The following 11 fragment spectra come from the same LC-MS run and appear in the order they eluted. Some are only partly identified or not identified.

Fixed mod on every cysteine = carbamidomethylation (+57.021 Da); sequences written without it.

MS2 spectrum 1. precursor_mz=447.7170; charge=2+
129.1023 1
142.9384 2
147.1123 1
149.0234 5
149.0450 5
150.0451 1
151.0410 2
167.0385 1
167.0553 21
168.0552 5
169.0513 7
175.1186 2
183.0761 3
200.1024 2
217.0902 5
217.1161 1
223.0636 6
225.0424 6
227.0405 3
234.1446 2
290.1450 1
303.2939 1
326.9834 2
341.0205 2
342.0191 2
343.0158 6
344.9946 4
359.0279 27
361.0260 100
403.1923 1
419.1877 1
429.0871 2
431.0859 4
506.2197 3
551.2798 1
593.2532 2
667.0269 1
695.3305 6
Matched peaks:
- y1 +R, 175.1186
- y5, 551.2798
- y7 +GS, 695.3305
- b2 +AQ, 200.1024
- y8-H2O 2+, 403.1923
- b2-NH3, 183.0761
Hits:
- AQGSTSSTR	fairly high
Modifications: none; Theoretical neutral mass: 893.4203 Da; Bonds covered: 3 of 8

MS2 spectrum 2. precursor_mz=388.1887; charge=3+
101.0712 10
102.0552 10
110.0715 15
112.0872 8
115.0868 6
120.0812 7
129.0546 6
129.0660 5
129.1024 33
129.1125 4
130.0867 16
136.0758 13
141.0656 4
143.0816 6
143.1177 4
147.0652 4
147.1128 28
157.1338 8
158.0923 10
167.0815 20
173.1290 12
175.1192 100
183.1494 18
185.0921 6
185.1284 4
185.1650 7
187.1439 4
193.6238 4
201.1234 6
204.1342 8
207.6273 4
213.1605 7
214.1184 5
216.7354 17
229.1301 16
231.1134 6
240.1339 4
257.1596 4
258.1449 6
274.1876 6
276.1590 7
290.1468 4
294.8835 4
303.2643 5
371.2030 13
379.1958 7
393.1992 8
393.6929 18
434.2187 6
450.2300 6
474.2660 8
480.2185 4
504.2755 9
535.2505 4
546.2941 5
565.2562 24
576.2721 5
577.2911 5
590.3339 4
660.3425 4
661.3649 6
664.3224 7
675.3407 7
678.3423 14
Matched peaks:
- y1 +R, 175.1192
- y4 +DQK, 546.2941
- y5 +E, 675.3407
- y1-NH3, 158.0923
- y3-NH3 2+, 207.6273
- y6-H2O 2+, 393.1992
- y6-NH3 2+, 393.6929
- a1, 102.0552
- Q immonium, 101.0712
- R-NH3 immonium, 112.0872
- R immonium, 129.1125
Hits:
- EMVQEDQKR	fairly high
Modifications: none; Theoretical neutral mass: 1161.5448 Da; Bonds covered: 3 of 8

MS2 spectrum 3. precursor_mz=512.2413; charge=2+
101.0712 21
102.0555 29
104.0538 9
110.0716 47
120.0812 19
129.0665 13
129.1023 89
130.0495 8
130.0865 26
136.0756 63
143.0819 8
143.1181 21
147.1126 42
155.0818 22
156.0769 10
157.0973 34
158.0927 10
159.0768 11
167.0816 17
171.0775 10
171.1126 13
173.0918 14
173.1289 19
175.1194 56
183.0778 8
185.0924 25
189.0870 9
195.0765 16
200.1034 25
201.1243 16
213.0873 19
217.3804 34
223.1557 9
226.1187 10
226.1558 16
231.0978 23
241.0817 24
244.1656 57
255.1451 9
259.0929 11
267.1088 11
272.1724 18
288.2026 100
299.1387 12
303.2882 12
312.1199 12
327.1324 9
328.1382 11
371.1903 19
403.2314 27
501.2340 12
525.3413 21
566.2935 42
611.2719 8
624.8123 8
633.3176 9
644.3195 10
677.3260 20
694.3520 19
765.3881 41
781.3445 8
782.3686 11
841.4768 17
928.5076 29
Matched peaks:
- y1 +R, 175.1194
- y2 +L, 288.2026
- y3 +D, 403.2314
- y4 +Y, 566.2935
- y5 +Q, 694.3520
- y6 +A, 765.3881
- b2 +EE, 259.0929
- y1-NH3, 158.0927
- y5-NH3, 677.3260
- b2-H2O, 241.0817
- b3-H2O, 312.1199
- a1, 102.0555
- a2, 231.0978
- Q immonium, 101.0712
- Y immonium, 136.0756
Hits:
- EEAQYDLR	high
Modifications: none; Theoretical neutral mass: 1022.4669 Da; Bonds covered: 6 of 7

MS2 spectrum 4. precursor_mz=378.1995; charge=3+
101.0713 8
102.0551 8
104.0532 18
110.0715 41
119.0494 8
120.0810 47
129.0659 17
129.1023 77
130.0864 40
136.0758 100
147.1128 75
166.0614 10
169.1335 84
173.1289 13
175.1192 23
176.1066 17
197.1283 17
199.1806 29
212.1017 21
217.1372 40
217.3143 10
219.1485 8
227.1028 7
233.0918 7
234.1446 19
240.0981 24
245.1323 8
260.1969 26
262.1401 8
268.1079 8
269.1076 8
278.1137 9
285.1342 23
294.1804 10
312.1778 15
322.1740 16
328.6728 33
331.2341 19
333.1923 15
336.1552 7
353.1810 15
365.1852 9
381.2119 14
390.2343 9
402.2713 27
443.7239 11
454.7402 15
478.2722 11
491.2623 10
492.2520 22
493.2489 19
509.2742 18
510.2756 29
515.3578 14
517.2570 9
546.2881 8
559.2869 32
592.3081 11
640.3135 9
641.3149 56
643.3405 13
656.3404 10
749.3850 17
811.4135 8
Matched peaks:
- y1 +K, 147.1128
- y2 +D, 262.1401
- y3 +K, 390.2343
- y6 +MLD, 749.3850
- y7 2+ +H, 443.7239
- y8 2+ +F, 517.2570
- y1-H2O, 129.1023
- y1-NH3, 130.0864
- a2, 219.1485
- M immonium, 104.0532
- H immonium, 110.0715
- F immonium, 120.0810
Hits:
- VFHMLDKDK	high
Modifications: none; Theoretical neutral mass: 1131.5747 Da; Bonds covered: 6 of 8

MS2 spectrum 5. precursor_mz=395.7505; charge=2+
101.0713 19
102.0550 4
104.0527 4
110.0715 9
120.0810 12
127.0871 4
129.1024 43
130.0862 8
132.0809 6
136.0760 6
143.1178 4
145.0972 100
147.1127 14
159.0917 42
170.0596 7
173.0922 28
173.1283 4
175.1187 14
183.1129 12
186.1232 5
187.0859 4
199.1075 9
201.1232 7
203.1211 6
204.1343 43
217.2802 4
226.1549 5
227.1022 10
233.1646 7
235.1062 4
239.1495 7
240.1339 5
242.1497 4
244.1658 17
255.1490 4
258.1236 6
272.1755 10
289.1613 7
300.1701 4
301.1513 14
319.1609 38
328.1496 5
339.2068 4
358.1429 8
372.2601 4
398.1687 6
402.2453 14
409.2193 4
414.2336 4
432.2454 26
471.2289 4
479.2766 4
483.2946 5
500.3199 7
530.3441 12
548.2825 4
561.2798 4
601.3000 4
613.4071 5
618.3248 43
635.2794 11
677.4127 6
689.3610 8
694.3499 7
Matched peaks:
- y1 +R, 175.1187
- y3 +GG, 289.1613
- y4 +L, 402.2453
- y5 +K, 530.3441
- y6 +F, 677.4127
- y6 2+, 339.2068
- a2, 233.1646
- F immonium, 120.0810
Hits:
- IFKLGGR	fairly high
Modifications: none; Theoretical neutral mass: 789.4861 Da; Bonds covered: 5 of 6

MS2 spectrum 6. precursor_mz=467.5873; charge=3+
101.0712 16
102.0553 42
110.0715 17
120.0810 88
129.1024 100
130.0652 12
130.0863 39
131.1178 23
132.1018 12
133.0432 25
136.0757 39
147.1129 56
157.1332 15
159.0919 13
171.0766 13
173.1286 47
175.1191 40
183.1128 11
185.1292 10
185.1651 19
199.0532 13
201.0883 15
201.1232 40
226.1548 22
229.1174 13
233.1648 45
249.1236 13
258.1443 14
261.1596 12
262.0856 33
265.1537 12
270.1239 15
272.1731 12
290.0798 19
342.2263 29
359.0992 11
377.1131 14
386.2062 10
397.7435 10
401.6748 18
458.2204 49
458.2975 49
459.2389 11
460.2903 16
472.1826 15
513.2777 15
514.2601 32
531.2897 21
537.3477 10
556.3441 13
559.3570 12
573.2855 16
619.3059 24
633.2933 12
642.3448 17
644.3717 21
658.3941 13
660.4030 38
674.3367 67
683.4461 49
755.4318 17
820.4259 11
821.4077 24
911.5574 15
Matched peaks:
- y1 +K, 147.1129
- y4 +PTL, 458.2975
- y6 +PK, 683.4461
- y6 2+, 342.2263
- y8 +VE, 911.5574
- y10 2+ +SI, 556.3441
- b2 +CE, 290.0798
- b3 +S, 377.1131
- y1-H2O, 129.1024
- y1-NH3, 130.0863
- y7-H2O 2+, 397.7435
- b3-H2O, 359.0992
- b4-H2O, 472.1826
- b11-NH3 2+, 619.3059
- a1, 133.0432
- a2, 262.0856
- E immonium, 102.0553
Hits:
- CESIVEPKPTLK	high
Modifications: only the fixed ones; Theoretical neutral mass: 1399.7381 Da; Bonds covered: 6 of 11

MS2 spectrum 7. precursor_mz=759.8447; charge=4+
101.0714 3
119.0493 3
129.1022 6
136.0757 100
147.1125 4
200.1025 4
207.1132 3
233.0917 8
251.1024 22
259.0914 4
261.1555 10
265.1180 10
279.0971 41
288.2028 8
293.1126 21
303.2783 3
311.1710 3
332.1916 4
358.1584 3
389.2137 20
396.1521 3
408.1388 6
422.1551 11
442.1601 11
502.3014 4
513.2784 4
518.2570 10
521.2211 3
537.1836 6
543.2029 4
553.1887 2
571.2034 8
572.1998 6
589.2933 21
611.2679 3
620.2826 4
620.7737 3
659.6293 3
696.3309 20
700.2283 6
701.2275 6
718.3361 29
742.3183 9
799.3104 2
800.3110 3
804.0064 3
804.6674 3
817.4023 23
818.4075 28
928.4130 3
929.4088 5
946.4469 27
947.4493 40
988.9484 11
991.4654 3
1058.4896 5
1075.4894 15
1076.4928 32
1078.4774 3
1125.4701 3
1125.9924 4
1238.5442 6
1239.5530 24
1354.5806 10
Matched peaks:
- y5, 513.2784
- y18 2+, 988.9484
- y18 3+, 659.6293
- y22 3+, 804.0064
- b25 2+, 1354.5806
- y4-NH3 2+, 200.1025
- b3-H2O, 311.1710
- b9-NH3, 928.4130
- Q immonium, 101.0714
Hits:
- VTQAQVCGTDPESGDRCPELDAHPSGPR	low
Likely interfering peptide: YDYEEVEAEGANK [z=2] - y1 147.1125, y2 261.1555, b2 279.0971, y3 332.1916, y4 389.2137, b3 442.1601, y5 518.2570, b4 571.2034, y6 589.2933, y7 718.3361, b6 799.3104, y8 817.4023, y9 946.4469, y10 1075.4894, y11 1238.5442

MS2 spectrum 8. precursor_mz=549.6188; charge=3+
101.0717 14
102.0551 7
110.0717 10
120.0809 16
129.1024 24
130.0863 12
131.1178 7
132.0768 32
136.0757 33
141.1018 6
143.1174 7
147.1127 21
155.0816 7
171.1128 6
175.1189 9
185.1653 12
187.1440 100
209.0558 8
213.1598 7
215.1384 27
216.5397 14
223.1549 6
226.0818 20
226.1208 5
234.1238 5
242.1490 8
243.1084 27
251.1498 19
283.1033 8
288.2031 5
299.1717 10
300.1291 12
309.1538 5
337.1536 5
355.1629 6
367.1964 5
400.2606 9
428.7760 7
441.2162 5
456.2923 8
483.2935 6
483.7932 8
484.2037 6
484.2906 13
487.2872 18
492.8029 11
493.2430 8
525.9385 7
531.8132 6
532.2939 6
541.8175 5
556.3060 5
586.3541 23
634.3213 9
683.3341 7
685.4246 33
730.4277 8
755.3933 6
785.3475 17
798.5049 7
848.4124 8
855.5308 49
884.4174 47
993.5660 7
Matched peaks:
- y1 +K, 147.1127
- y14 3+, 525.9385
- b3 +APG, 226.1208
- y1-H2O, 129.1024
- y1-NH3, 130.0863
- a2, 141.1018
- Q immonium, 101.0717
- E immonium, 102.0551
- Y immonium, 136.0757
Hits:
- APGAEEYAQQDVLKK	low
Likely interfering peptide: NQGLVVSGPVK [z=2] - b2 243.1084, b3 300.1291, y5 487.2872, y6 586.3541, y7 685.4246, y8 798.5049, y9 855.5308

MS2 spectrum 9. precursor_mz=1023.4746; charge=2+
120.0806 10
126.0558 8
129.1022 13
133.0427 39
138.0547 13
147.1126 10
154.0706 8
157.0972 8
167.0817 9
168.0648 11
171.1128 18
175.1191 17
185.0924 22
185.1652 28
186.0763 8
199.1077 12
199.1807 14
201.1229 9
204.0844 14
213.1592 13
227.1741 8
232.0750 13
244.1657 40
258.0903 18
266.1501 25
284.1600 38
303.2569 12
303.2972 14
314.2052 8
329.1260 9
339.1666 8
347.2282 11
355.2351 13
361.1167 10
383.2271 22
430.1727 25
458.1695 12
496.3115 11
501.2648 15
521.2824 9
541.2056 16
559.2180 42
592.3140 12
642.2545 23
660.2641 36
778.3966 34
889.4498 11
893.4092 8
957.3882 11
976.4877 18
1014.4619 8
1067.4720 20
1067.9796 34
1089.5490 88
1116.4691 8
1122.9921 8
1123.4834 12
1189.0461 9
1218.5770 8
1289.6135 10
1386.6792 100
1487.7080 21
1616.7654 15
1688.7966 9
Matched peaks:
- y1 +R, 175.1191
- y4 +FAQ, 521.2824
- y5 +A, 592.3140
- y6 +W, 778.3966
- y7 +D, 893.4092
- y9 +PV, 1089.5490
- y10 +E, 1218.5770
- y11 +A, 1289.6135
- y12 +P, 1386.6792
- y13 +T, 1487.7080
- y14 +E, 1616.7654
- b2 +TP, 199.1077
- b4 +CA, 430.1727
- b5 +E, 559.2180
- b6 +T, 660.2641
- b9 +PAE, 957.3882
- b5-H2O, 541.2056
- b6-H2O, 642.2545
- a2, 171.1128
- prec-H2O 2+, 1014.4619
- internal CA, 232.0750
- internal PC, 258.0903
- internal PCA, 329.1260
- internal CAE, 361.1167
- internal PCAE, 458.1695
- F immonium, 120.0806
- C(cam) immonium, 133.0427
Hits:
- TPCAETPAEPVDWAFAQR	high
Modifications: only the fixed ones; Theoretical neutral mass: 2044.9313 Da; Bonds covered: 12 of 17

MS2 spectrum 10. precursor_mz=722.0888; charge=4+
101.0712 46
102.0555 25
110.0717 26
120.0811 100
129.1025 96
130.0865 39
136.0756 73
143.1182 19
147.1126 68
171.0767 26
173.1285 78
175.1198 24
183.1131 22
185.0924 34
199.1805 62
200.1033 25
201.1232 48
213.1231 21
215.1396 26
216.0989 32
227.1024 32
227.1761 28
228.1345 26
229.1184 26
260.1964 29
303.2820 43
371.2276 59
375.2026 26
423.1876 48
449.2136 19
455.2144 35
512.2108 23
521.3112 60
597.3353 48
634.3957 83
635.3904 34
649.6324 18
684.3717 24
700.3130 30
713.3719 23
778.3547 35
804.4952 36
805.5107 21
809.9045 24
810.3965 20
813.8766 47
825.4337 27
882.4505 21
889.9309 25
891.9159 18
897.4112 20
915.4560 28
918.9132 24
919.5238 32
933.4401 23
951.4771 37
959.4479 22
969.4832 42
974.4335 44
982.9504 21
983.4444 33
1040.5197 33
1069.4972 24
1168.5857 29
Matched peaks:
- y1 +K, 147.1126
- y13 2+, 700.3130
- y15 2+ +GV, 778.3547
- y16 2+ +A, 813.8766
- y18 2+ +GV, 891.9159
- b2 +QS, 216.0989
- y1-H2O, 129.1025
- y1-NH3, 130.0865
- y19-H2O 2+, 933.4401
- b9-H2O, 897.4112
- a1, 101.0712
- internal GVA, 228.1345
- E immonium, 102.0555
- H immonium, 110.0717
- F immonium, 120.0811
Hits:
- QSPVAMETASTGVAGVSSAMDHTFSTTSK	low
Likely interfering peptide: KIEPELDGSAQVTSHDASTNGLINFIK [z=4] - y2 260.1964, b3 371.2276, y4 521.3112, y5 634.3957, y7 804.4952, b7 825.4337, b9 969.4832, b10 1040.5197, b11 1168.5857

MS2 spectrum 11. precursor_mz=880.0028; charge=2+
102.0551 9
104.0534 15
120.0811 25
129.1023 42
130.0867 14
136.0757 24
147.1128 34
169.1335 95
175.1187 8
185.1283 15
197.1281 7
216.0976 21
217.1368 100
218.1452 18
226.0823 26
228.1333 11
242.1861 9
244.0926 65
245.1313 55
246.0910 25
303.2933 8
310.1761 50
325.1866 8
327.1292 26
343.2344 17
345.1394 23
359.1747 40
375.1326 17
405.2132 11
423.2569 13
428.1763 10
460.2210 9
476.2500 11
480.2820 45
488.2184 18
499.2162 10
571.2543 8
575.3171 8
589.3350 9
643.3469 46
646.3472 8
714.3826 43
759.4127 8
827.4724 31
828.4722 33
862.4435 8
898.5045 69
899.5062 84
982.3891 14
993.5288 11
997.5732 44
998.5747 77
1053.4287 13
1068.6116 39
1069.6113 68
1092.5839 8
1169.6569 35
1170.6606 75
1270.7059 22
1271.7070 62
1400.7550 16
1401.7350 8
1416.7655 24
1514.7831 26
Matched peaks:
- y1 +K, 147.1128
- y9, 993.5288
- y10 +V, 1092.5839
- y13 +PVQ, 1416.7655
- y14 2+ +T, 759.4127
- b2 +KL, 242.1861
- b3 +T, 343.2344
- y1-H2O, 129.1023
- y1-NH3, 130.0867
- b4-NH3, 423.2569
- E immonium, 102.0551
- Y immonium, 136.0757
Hits:
- KLTPVQVLEYGEAIAK	fairly high
Modifications: none; Theoretical neutral mass: 1757.9927 Da; Bonds covered: 5 of 15
Likely interfering peptide: LMNETTAVALAYGIYK [z=2] - b2 245.1313, y2 310.1761, b3 359.1747, y4 480.2820, b4 488.2184, y5 643.3469, y6 714.3826, y8 898.5045, y9 997.5732, y10 1068.6116, y11 1169.6569, y12 1270.7059

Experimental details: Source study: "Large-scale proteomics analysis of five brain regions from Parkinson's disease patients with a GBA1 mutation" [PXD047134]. The biological material was derived from Homo sapiens. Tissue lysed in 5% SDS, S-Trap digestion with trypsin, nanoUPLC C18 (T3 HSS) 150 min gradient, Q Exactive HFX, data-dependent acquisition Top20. Recorded for this sample: material: brain tissue; clinical group: control. The peptides result from digestion with trypsin. Fragmentation: HCD.